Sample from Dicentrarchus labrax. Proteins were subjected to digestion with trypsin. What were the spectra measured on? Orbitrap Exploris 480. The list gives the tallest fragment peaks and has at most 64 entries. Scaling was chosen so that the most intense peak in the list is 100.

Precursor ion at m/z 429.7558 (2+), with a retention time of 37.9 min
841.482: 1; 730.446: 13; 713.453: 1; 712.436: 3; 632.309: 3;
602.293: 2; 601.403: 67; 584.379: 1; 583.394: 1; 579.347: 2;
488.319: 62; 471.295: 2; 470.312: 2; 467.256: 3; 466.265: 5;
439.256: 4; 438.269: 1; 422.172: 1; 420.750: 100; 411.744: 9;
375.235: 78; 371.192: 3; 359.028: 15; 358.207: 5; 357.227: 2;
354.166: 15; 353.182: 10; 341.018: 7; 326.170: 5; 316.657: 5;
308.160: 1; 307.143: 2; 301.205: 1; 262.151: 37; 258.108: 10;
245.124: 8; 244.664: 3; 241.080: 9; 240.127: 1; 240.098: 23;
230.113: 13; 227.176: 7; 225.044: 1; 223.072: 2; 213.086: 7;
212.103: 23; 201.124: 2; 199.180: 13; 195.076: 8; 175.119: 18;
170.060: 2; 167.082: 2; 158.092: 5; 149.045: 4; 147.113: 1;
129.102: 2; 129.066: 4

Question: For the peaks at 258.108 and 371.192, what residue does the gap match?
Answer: Spacing 113.084 -> leucine or isoleucine (L/I), residue mass 113.084.

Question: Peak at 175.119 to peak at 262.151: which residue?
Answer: A difference of 87.032 is observed; it matches serine (S), residue mass 87.032.

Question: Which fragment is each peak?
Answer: y1 +R (175.119) | y2 +S (262.151) | y3 +L (375.235) | y4 +L (488.319) | y4++ (244.664) | y5 +L (601.403) | y5++ (301.205) | y6 +E (730.446) | b2 +QE (258.108) | b3 +L (371.192) | y1-NH3 (158.092) | y2-NH3 (245.124) | y3-H2O (357.227) | y3-NH3 (358.207) | y4-H2O (470.312) | y4-NH3 (471.295) | y5-H2O (583.394) | y5-NH3 (584.379) | y6-H2O (712.436) | b2-H2O (240.098) | b2-NH3 (241.080) | b3-H2O (353.182) | b3-NH3 (354.166) | b4-H2O (466.265) | b5-H2O (579.347) | a2 (230.113) | parent-H2O++ (420.750) | LL-CO internal (199.180) | LS internal (201.124) | LL internal (227.176)

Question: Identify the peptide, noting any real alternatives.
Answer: {"QELLLSR": 0.99}

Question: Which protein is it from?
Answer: Coagulation factor VIIi (A0A8C4HB75), residues 329 to 335 (shared; other genes: 7).

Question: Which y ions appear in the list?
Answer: y1, y2, y3, y4, y5 and y6.

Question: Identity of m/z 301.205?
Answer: What appears at m/z 301.205 is y5++, namely the last 5 residues (LLLSR), charge 2+.

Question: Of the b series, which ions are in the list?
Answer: b2 and b3.